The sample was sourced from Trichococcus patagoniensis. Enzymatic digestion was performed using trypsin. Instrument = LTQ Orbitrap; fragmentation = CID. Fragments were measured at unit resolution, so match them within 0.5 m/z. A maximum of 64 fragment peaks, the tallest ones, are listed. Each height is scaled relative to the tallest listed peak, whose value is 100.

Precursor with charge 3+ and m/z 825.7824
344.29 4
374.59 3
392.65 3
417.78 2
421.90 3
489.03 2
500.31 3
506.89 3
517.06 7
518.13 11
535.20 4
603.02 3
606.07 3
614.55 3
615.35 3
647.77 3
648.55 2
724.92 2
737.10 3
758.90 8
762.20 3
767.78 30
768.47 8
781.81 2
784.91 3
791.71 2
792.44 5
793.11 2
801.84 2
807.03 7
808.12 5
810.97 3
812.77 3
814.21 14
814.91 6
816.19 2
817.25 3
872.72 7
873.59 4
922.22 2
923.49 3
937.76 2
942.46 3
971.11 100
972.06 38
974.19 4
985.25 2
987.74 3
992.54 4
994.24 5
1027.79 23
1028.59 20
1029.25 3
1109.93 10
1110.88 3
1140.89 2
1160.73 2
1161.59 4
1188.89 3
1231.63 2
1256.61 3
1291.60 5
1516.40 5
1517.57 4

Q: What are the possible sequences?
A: VGTYNPVVEPAEVKFDEELVLK
How sure: almost certain, 99%
Could also be: nothing close

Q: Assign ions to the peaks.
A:
b5-NH3	518.13
b5	535.20
y13^2+	758.90
y20-H2O^3+	767.78
y14-H2O^2+	814.21
b9-NH3	942.46
y17^2+	971.11
y8	992.54
y18^2+	1027.79
y19^2+	1109.93
b12	1256.61